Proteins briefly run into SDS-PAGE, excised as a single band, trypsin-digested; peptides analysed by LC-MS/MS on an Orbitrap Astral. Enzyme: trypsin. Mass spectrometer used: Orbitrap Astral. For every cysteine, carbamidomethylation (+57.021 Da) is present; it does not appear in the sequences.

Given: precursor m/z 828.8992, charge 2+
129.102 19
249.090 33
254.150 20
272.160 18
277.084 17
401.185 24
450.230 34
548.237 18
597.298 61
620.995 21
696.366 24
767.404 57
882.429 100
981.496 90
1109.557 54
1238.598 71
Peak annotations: 450.230: y4, 597.298: y5, 696.366: y6, 767.404: y7, 882.429: y8, 981.496: y9, 1109.557: y10, 1238.598: y11, 272.160: b3, 548.237: b5, 254.150: b3-H2O, 401.185: b4-H2O, 249.090: internal TM(+15.99), 277.084: internal M(+15.99)E
What it could be: {"GLTM(+15.99)EQVDAVFSSTR": "99%"}
Modifications: oxidation on M4; Formula: C69H113N19O26S; Calculated monoisotopic mass: 1655.7825 Da; Precursor error: +0.8 ppm; Intensity explained: 94%; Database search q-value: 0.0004; Observed mass: 1655.784 Da; Order not fixed by the main ion series: G1-T3, S12-R15